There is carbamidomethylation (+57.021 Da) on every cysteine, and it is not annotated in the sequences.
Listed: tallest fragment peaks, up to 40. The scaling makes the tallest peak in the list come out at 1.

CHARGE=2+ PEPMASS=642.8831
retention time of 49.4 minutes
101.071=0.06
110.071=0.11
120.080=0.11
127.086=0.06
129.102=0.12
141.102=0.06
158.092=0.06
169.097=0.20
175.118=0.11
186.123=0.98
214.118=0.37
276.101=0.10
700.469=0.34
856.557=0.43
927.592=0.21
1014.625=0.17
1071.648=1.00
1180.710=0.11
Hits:
1. NVGSAGVTVVIIR, confident, 99%
PTMs: none; Elemental formula: C56H101N17O17; Theoretical neutral mass: 1283.7561 Da; Mass error: -3.5 ppm; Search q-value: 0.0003; Neutral mass: 1283.752 Da; Order taken from the database: N1-V2, G6-V7, T8-I12
Ion assignments: 158.092 y(1)-NH3 | 175.118 y(1) | 186.123 a(2) | 214.118 b(2) | 700.469 y(6) | 856.557 y(8) | 927.592 y(9) | 1014.625 y(10) | 1071.648 y(11)

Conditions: The sample was prepared from Bos taurus. Conditions of this sample: strain: TBL20 (BL20 infected with Theileria annulata Hissar); material: extracellular vesicles from culture supernatant; treatment: Theileria annulata infection; time: 12 hours conditioning; medium: RPMI with 20% EV-depleted fetal calf serum; extract: ultracentrifugation EV pellet, tryptic digest. Digestion: trypsin. MS used: Q Exactive.